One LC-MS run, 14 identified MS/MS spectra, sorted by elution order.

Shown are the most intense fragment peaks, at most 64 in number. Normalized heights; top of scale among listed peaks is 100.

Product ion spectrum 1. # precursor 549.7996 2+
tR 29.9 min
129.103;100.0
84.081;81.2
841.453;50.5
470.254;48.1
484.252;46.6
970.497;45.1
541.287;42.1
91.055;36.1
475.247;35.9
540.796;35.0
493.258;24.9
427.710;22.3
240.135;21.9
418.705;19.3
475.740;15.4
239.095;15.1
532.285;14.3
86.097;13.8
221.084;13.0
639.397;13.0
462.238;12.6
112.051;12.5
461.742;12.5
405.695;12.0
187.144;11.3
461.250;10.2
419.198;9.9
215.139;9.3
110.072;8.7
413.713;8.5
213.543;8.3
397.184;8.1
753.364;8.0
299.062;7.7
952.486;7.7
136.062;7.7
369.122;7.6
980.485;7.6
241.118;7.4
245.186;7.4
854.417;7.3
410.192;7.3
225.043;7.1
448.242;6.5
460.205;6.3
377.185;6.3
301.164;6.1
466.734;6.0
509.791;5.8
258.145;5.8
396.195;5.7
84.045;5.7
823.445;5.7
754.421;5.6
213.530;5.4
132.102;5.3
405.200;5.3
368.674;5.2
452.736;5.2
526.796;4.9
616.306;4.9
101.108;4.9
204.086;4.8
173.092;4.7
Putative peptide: KESDRHTLL (prob. 0.99)
Modifications: none
Monoisotopic mass: 1097.5829 Da
Intensity explained: 57%
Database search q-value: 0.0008
Organism: Homo sapiens
Neutral mass: 1097.585 Da
Assigned peaks: 84.045 = E-H2O immonium, 84.081 = K-NH3 immonium, 86.097 = L/I immonium, 101.108 = a1, 110.072 = H immonium, 132.102 = y1, 187.144 = TL-CO internal, 215.139 = TL internal, 240.135 = b2-H2O, 241.118 = b2-NH3, 245.186 = y2, 258.145 = b2, 368.674 = b6-NH3 2+, 377.185 = b6 2+, 418.705 = b7-H2O 2+, 419.198 = b7-NH3 2+, 427.710 = b7 2+, 460.205 = b4, 475.247 = b8-H2O 2+, 475.740 = b8-NH3 2+, 484.252 = b8 2+, 540.796 = precursor-H2O 2+, 541.287 = precursor-NH3 2+, 616.306 = b5, 639.397 = y5, 753.364 = b6, 754.421 = y6, 823.445 = y7-H2O, 841.453 = y7, 854.417 = b7, 952.486 = y8-H2O, 970.497 = y8

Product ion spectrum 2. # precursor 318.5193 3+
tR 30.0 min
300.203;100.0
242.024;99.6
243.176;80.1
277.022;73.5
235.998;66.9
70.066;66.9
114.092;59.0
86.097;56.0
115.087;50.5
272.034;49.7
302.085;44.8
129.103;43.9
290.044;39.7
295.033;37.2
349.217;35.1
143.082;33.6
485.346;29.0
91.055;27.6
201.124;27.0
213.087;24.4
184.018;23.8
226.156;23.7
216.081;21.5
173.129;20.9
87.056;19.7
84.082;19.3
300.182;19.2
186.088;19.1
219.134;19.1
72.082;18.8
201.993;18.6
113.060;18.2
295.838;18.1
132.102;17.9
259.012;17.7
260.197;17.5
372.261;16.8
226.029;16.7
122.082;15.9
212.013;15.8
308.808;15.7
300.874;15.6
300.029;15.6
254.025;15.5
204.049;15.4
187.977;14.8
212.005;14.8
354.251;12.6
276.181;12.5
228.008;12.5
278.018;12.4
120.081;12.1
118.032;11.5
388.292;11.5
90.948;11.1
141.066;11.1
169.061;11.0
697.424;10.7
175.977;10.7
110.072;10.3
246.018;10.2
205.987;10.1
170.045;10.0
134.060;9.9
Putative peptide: AANPDPKKL (prob. 0.99)
Modifications: none
Monoisotopic mass: 952.5342 Da
Intensity explained: 30%
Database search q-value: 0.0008
Organism: Homo sapiens
Neutral mass: 952.536 Da
Assigned peaks: 70.066 = P immonium, 84.082 = K-NH3 immonium, 86.097 = L/I immonium, 87.056 = N immonium, 114.092 = y1-H2O, 115.087 = a2, 132.102 = y1, 143.082 = b2, 243.176 = y4 2+, 260.197 = y2, 349.217 = y6 2+, 354.251 = PKK internal, 388.292 = y3, 485.346 = y4, 697.424 = y6

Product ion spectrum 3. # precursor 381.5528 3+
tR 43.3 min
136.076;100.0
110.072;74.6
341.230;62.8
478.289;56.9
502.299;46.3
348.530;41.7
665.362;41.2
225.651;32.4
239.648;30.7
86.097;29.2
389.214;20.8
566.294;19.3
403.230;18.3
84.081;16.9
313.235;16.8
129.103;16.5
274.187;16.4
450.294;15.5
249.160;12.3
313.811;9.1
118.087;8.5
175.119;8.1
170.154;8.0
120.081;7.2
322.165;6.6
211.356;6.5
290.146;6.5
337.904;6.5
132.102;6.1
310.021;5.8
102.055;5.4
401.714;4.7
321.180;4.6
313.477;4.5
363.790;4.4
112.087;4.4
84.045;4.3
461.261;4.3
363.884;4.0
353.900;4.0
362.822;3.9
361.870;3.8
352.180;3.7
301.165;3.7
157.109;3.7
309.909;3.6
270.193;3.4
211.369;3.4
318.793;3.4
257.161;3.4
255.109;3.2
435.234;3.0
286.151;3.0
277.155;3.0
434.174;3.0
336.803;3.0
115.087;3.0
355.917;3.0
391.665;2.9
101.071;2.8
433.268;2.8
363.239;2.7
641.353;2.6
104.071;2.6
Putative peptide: RLAHYIDRV (prob. 0.99)
Modifications: none
Monoisotopic mass: 1141.6356 Da
Intensity explained: 65%
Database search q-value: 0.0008
Organism: Homo sapiens
Neutral mass: 1141.637 Da
Assigned peaks: 86.097 = L/I immonium, 110.072 = H immonium, 112.087 = R-NH3 immonium, 118.087 = y1, 136.076 = Y immonium, 239.648 = b4 2+, 249.160 = YI-CO internal, 257.161 = y2-NH3, 270.193 = b2, 274.187 = y2, 277.155 = YI internal, 313.235 = a3, 321.180 = b5 2+, 341.230 = b3, 389.214 = y3, 401.714 = y6 2+, 435.234 = b7 2+, 450.294 = a4, 461.261 = b4-NH3, 478.289 = b4, 502.299 = y4, 641.353 = b5, 665.362 = y5

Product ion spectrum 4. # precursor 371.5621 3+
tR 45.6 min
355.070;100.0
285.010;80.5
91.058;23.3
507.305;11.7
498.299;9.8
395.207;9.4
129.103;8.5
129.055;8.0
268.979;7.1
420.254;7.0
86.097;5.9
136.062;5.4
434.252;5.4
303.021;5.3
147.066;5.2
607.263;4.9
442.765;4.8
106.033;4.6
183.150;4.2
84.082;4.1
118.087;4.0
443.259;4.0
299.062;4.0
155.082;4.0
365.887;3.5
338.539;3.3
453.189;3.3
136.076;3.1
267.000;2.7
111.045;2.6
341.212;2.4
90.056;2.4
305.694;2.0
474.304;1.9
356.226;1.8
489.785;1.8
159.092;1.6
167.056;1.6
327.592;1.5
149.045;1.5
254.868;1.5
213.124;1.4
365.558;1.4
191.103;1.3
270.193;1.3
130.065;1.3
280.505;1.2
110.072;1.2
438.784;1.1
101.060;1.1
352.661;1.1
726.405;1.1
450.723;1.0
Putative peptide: RLPSRAWKV (prob. 0.90)
Modifications: none
Monoisotopic mass: 1111.6614 Da
Intensity explained: 11%
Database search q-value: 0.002
Organism: Homo sapiens
Neutral mass: 1111.664 Da
Assigned peaks: 84.082 = K-NH3 immonium, 86.097 = L/I immonium, 118.087 = y1, 159.092 = W immonium, 270.193 = b2, 305.694 = b5 2+, 341.212 = b6 2+, 365.558 = precursor-H2O 3+, 365.887 = precursor-NH3 3+, 434.252 = b7 2+, 489.785 = b8-NH3 2+, 498.299 = b8 2+

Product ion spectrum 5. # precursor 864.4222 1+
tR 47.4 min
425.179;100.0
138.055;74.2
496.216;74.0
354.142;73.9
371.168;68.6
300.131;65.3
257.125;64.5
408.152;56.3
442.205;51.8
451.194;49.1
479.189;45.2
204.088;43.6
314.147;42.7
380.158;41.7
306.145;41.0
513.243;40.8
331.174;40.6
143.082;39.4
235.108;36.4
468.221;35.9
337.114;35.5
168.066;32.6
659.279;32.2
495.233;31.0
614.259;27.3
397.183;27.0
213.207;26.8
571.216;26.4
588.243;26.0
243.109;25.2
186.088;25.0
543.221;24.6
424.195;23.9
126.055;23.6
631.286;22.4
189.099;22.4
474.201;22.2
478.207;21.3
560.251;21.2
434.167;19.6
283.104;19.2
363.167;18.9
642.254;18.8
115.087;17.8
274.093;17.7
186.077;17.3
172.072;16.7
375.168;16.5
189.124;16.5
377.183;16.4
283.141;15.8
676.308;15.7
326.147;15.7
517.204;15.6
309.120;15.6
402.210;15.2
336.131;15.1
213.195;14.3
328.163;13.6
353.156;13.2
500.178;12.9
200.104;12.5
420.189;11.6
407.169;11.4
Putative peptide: AANGQAYAV (prob. 0.99)
Modifications: none
Monoisotopic mass: 863.4137 Da
Intensity explained: 40%
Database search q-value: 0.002
Organism: Homo sapiens
Neutral mass: 863.415 Da
Assigned peaks: 115.087 = a2, 143.082 = b2, 189.124 = y2, 243.109 = ANG internal, 257.125 = b3, 300.131 = NGQ internal, 306.145 = AYA internal, 314.147 = b4, 363.167 = QAY internal, 371.168 = ANGQ internal, 420.189 = GQAY internal, 424.195 = b5-H2O, 425.179 = b5-NH3, 442.205 = b5, 495.233 = b6-H2O, 496.216 = b6-NH3, 513.243 = b6, 659.279 = b7-NH3, 676.308 = b7

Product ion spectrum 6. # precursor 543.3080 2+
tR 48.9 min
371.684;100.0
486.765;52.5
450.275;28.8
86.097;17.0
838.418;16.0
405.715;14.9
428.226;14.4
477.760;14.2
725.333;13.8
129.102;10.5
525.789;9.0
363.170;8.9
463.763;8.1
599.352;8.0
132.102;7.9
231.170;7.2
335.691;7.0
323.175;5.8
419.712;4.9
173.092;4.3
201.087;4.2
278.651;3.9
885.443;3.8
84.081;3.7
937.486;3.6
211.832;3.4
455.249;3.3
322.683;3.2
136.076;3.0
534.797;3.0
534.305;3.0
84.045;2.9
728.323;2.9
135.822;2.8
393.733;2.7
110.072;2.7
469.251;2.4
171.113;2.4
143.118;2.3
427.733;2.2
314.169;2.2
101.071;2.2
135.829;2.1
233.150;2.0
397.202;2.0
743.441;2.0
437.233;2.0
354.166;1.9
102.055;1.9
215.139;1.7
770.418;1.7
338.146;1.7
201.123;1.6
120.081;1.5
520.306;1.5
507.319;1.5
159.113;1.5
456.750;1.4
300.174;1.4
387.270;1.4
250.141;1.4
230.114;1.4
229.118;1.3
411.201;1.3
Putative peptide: GERRQDIVL (prob. 0.99)
Modifications: none
Monoisotopic mass: 1084.5989 Da
Intensity explained: 57%
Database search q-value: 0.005
Organism: Homo sapiens
Neutral mass: 1084.601 Da
Assigned peaks: 84.045 = E-H2O immonium, 86.097 = L/I immonium, 101.071 = Q immonium, 102.055 = E immonium, 132.102 = y1, 201.123 = DI-CO internal, 229.118 = DI internal, 231.170 = y2, 250.141 = b4 2+, 314.169 = b5 2+, 363.170 = b6-NH3 2+, 371.684 = b6 2+, 419.712 = b7-NH3 2+, 428.226 = b7 2+, 450.275 = y7 2+, 469.251 = b8-NH3 2+, 477.760 = b8 2+, 534.305 = precursor-H2O 2+, 534.797 = precursor-NH3 2+, 725.333 = b6-NH3, 743.441 = y6, 838.418 = b7-NH3, 937.486 = b8-NH3
Probable second peptide in the scan: AEDGNPDRVL, 2+, precursor 543.27. Ions: 201.087 = b2, 387.270 = y3, 599.352 = y5, 770.418 = y7, 885.443 = y8

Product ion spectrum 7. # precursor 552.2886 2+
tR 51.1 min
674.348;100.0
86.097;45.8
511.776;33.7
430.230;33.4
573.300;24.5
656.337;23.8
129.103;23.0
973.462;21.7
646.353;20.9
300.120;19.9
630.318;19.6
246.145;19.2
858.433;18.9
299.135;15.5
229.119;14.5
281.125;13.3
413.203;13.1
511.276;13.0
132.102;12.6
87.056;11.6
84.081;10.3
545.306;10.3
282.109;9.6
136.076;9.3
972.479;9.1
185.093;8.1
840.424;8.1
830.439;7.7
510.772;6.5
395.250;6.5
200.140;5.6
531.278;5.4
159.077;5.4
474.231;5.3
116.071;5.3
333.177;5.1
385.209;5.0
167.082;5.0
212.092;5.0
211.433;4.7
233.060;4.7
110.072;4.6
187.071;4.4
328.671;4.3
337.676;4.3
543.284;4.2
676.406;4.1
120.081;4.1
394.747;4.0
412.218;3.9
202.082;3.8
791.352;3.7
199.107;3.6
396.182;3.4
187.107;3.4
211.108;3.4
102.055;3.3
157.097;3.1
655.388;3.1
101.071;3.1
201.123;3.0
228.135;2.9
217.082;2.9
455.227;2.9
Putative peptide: RETSVTPSNL (prob. 0.99)
Modifications: none
Monoisotopic mass: 1102.5619 Da
Intensity explained: 66%
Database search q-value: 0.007
Organism: Homo sapiens
Neutral mass: 1102.563 Da
Assigned peaks: 86.097 = L/I immonium, 87.056 = N immonium, 102.055 = E immonium, 132.102 = y1, 157.097 = PS-CO internal, 167.082 = PS-H2O internal, 185.093 = PS internal, 187.107 = SV internal, 199.107 = TP internal, 201.123 = VT internal, 202.082 = SN internal, 228.135 = y2-H2O, 229.119 = y2-NH3, 246.145 = y2, 281.125 = PSN-H2O internal, 299.135 = PSN internal, 328.671 = b6-H2O 2+, 333.177 = y3, 337.676 = b6 2+, 385.209 = SVTP internal, 412.218 = y4-H2O, 413.203 = y4-NH3, 430.230 = y4, 474.231 = b4, 531.278 = y5, 543.284 = precursor-H2O 2+, 545.306 = a5, 573.300 = b5, 646.353 = a6, 656.337 = b6-H2O, 674.348 = b6, 830.439 = a8, 840.424 = b8-H2O, 858.433 = b8, 972.479 = b9

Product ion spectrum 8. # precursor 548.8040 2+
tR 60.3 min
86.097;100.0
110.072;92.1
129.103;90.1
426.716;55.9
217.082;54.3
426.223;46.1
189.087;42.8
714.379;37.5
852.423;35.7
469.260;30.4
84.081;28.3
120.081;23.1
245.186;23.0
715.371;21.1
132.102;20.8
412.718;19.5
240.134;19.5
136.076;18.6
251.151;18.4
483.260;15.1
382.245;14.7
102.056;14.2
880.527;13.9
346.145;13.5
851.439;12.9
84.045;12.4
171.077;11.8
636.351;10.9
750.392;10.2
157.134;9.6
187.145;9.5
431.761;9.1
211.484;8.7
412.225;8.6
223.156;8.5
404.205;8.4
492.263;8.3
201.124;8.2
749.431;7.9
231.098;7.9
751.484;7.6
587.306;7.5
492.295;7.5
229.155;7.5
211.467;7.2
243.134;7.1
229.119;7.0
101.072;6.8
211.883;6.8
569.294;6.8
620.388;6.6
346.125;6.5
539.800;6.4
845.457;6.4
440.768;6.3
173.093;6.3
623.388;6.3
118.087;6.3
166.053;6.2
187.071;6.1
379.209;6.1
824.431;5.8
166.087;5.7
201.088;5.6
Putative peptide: SEEKLQHLL (prob. 0.99)
Modifications: none
Monoisotopic mass: 1095.5924 Da
Intensity explained: 56%
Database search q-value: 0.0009
Organism: Homo sapiens
Neutral mass: 1095.593 Da
Assigned peaks: 84.045 = E-H2O immonium, 84.081 = K-NH3 immonium, 86.097 = L/I immonium, 101.072 = Q immonium, 102.056 = E immonium, 110.072 = H immonium, 132.102 = y1, 189.087 = a2, 217.082 = b2, 223.156 = HL-CO internal, 245.186 = y2, 251.151 = HL internal, 346.125 = b3, 379.209 = LQH internal, 382.245 = y3, 426.716 = b7 2+, 431.761 = y7-H2O 2+, 440.768 = y7 2+, 483.260 = b8 2+, 492.295 = y4-H2O, 539.800 = precursor-H2O 2+, 569.294 = b5-H2O, 587.306 = b5, 623.388 = y5, 715.371 = b6, 751.484 = y6, 824.431 = a7, 852.423 = b7, 880.527 = y7

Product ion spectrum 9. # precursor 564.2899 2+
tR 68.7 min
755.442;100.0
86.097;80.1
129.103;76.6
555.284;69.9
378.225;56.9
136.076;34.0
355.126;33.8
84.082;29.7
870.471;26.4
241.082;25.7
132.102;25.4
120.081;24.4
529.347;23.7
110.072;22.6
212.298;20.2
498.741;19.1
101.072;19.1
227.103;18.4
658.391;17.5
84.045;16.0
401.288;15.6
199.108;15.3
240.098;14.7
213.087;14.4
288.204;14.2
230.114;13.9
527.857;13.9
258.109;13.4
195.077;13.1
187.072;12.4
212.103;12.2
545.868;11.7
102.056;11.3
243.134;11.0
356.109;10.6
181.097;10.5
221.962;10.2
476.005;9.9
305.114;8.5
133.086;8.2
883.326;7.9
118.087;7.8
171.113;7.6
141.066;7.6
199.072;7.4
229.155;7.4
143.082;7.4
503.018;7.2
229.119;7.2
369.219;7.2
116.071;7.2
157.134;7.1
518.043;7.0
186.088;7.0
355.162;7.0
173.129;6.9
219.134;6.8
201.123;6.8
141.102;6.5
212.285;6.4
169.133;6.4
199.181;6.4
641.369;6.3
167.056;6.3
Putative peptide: QEDPEQLRL (prob. 0.99)
Modifications: none
Monoisotopic mass: 1126.5619 Da
Intensity explained: 59%
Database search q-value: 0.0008
Organism: Homo sapiens
Neutral mass: 1126.565 Da
Assigned peaks: 84.045 = E-H2O immonium, 86.097 = L/I immonium, 101.072 = a1, 102.056 = E immonium, 132.102 = y1, 199.108 = PE-CO internal, 213.087 = DP internal, 227.103 = PE internal, 230.114 = a2, 240.098 = b2-H2O, 241.082 = b2-NH3, 258.109 = b2, 288.204 = y2, 355.126 = b3-H2O, 355.162 = PEQ internal, 356.109 = b3-NH3, 369.219 = y6-H2O 2+, 378.225 = y6 2+, 401.288 = y3, 498.741 = b8 2+, 529.347 = y4, 555.284 = precursor-H2O 2+, 641.369 = y5-NH3, 658.391 = y5, 755.442 = y6, 870.471 = y7

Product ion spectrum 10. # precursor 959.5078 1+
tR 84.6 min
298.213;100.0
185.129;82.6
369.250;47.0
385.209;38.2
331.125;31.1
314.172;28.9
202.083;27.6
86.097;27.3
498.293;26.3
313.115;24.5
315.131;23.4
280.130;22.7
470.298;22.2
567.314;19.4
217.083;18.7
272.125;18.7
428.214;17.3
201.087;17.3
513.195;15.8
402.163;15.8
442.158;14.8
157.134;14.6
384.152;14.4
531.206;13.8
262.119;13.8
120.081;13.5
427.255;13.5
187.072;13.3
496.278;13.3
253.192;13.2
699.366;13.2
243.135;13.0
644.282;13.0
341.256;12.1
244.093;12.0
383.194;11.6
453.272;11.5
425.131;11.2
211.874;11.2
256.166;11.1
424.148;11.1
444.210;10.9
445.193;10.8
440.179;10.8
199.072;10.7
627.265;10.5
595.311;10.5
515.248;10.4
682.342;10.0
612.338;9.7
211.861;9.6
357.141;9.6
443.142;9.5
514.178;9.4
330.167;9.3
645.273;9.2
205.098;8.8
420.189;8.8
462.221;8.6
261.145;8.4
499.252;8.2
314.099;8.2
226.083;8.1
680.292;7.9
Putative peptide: ALLAENSEL (prob. 0.99)
Modifications: none
Monoisotopic mass: 958.4971 Da
Intensity explained: 54%
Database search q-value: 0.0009
Organism: Homo sapiens
Neutral mass: 958.501 Da
Assigned peaks: 86.097 = L/I immonium, 157.134 = a2, 185.129 = b2, 243.135 = y2-H2O, 261.145 = y2, 298.213 = b3, 313.115 = ENS-H2O internal, 314.172 = LAE internal, 315.131 = AEN internal, 330.167 = y3-H2O, 331.125 = ENS internal, 341.256 = a4, 369.250 = b4, 402.163 = AENS internal, 427.255 = LLAE internal, 428.214 = LAEN internal, 444.210 = y4-H2O, 445.193 = y4-NH3, 462.221 = y4, 470.298 = a5, 498.293 = b5, 595.311 = b6-NH3, 612.338 = b6, 645.273 = y6-NH3, 682.342 = b7-NH3, 699.366 = b7

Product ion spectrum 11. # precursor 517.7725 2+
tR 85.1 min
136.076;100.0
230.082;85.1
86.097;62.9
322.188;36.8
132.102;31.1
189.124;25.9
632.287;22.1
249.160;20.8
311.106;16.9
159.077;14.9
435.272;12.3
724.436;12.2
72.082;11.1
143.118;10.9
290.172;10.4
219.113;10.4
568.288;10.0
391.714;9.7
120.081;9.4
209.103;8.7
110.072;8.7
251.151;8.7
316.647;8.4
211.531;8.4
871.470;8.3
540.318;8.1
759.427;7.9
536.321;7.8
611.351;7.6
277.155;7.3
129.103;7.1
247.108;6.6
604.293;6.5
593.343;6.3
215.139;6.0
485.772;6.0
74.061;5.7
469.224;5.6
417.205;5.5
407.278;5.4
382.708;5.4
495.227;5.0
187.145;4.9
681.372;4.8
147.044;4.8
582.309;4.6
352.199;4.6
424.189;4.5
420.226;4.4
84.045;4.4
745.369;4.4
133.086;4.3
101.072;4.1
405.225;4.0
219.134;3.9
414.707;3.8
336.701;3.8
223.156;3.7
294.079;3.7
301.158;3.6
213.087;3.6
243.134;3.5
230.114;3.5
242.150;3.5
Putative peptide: YM[Oxidation]IAHITGL (prob. 0.99)
Modifications: oxidation on M2
Monoisotopic mass: 1033.5267 Da
Intensity explained: 64%
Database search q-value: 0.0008
Organism: Homo sapiens
Neutral mass: 1033.530 Da
Assigned peaks: 74.061 = T immonium, 86.097 = L/I immonium, 110.072 = H immonium, 132.102 = y1, 136.076 = Y immonium, 159.077 = TG internal, 187.145 = IT-CO internal, 189.124 = y2, 209.103 = AH internal, 215.139 = IT internal, 223.156 = HI-CO internal, 247.108 = b2-CH4SO, 251.151 = HI internal, 290.172 = y3, 311.106 = b2, 316.647 = b5 2+, 322.188 = IAH internal, 352.199 = HIT internal, 414.707 = b7-H2O 2+, 424.189 = b3, 435.272 = IAHI internal, 469.224 = M[Oxidation]IAH internal, 485.772 = precursor-CH4SO 2+, 495.227 = b4, 540.318 = y5, 568.288 = b5-CH4SO, 593.343 = y6-H2O, 604.293 = a5, 611.351 = y6, 632.287 = b5, 681.372 = b6-CH4SO, 724.436 = y7, 745.369 = b6, 871.470 = y8

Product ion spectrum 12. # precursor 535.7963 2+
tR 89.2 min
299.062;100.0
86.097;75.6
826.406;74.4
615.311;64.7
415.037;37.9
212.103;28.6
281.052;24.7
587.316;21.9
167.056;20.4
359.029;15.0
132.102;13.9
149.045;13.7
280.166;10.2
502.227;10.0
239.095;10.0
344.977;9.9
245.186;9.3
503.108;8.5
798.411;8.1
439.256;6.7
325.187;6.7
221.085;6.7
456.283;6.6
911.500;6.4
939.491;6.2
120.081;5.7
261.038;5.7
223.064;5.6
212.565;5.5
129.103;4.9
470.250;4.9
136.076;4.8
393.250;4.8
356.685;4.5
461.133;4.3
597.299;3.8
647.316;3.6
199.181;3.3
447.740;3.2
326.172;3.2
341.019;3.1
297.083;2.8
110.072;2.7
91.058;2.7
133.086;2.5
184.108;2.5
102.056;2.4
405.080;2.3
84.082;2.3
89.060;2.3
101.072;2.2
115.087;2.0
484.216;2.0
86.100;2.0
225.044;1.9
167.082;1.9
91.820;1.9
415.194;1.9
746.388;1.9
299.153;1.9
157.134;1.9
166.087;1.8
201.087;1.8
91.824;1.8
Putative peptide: REESLPNLL (prob. 0.99)
Modifications: none
Monoisotopic mass: 1069.5768 Da
Intensity explained: 46%
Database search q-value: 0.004
Organism: Homo sapiens
Neutral mass: 1069.578 Da
Assigned peaks: 86.097 = L/I immonium, 102.056 = E immonium, 132.102 = y1, 245.186 = y2, 299.153 = b5-H2O 2+, 325.187 = LPN internal, 356.685 = b6 2+, 415.194 = b3, 439.256 = y4-NH3, 456.283 = y4, 470.250 = b8 2+, 484.216 = b4-H2O, 502.227 = b4, 587.316 = a5, 597.299 = b5-H2O, 615.311 = b5, 798.411 = a7, 826.406 = b7, 911.500 = a8, 939.491 = b8

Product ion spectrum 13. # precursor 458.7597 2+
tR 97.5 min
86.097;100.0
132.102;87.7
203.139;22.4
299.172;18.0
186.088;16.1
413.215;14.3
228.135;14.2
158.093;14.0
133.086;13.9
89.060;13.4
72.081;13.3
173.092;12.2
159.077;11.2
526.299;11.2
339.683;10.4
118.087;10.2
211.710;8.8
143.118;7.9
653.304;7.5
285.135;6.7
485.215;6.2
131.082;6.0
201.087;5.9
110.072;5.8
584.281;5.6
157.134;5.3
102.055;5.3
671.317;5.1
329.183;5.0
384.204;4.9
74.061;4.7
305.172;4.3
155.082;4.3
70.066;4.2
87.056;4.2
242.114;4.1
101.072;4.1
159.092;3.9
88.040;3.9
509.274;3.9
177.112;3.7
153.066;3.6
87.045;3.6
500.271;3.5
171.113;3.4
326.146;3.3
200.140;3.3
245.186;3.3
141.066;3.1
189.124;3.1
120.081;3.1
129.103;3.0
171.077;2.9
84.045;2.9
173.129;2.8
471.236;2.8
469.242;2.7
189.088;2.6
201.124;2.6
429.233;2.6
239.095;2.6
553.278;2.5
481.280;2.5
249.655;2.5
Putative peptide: NAINITSAL (prob. 0.98)
Modifications: none
Monoisotopic mass: 915.5025 Da
Intensity explained: 59%
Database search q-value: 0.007
Organism: Homo sapiens
Neutral mass: 915.505 Da
Assigned peaks: 74.061 = T immonium, 86.097 = L/I immonium, 87.056 = a1, 131.082 = SA-CO internal, 132.102 = y1, 141.066 = SA-H2O internal, 158.093 = a2, 159.077 = SA internal, 171.077 = TS-H2O internal, 186.088 = b2, 189.088 = TS internal, 200.140 = IN-CO internal, 203.139 = y2, 228.135 = IN internal, 299.172 = b3, 329.183 = NIT internal, 413.215 = b4, 509.274 = b5-NH3, 526.299 = b5

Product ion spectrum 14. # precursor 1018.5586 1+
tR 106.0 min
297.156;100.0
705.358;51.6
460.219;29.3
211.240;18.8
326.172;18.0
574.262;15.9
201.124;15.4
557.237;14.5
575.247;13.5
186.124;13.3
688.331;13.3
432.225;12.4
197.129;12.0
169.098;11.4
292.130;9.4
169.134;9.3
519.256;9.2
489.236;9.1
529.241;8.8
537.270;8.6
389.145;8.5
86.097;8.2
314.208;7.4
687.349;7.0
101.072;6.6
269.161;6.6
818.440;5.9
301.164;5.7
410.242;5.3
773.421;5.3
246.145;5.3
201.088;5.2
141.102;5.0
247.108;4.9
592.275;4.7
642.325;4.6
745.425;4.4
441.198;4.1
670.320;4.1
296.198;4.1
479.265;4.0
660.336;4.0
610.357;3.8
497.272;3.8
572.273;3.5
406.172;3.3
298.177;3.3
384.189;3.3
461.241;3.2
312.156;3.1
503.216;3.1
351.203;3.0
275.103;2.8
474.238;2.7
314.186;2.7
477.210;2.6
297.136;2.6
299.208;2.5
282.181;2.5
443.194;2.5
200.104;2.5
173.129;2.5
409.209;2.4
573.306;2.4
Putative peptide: SLLPAQYNL (prob. 0.99)
Modifications: none
Monoisotopic mass: 1017.5495 Da
Intensity explained: 53%
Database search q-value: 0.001
Organism: Homo sapiens
Neutral mass: 1017.551 Da
Assigned peaks: 86.097 = L/I immonium, 101.072 = Q immonium, 173.129 = a2, 201.124 = b2, 246.145 = y2, 282.181 = LPA internal, 297.156 = PAQ internal, 314.208 = b3, 406.172 = QYN internal, 409.209 = y3, 410.242 = LPAQ internal, 460.219 = PAQY internal, 477.210 = AQYN internal, 519.256 = y4-H2O, 537.270 = y4, 574.262 = PAQYN internal, 610.357 = b6, 688.331 = y6-NH3, 705.358 = y6, 745.425 = a7, 773.421 = b7, 818.440 = y7

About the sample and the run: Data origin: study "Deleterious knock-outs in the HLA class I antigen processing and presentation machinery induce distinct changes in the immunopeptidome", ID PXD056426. The sample was obtained from Homo sapiens. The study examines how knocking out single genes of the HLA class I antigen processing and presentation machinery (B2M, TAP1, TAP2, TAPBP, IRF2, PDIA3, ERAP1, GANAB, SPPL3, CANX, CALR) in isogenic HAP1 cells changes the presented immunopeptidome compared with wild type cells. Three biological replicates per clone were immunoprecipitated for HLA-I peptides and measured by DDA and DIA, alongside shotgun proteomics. The sample: strain: HAP1; material: cultured cells; extract: HLA class I immunopeptides (W6/32 immunoprecipitation). No digest: the peptides were measured without adding a protease. Mass spectrometer Q Exactive HF, fragmentation HCD.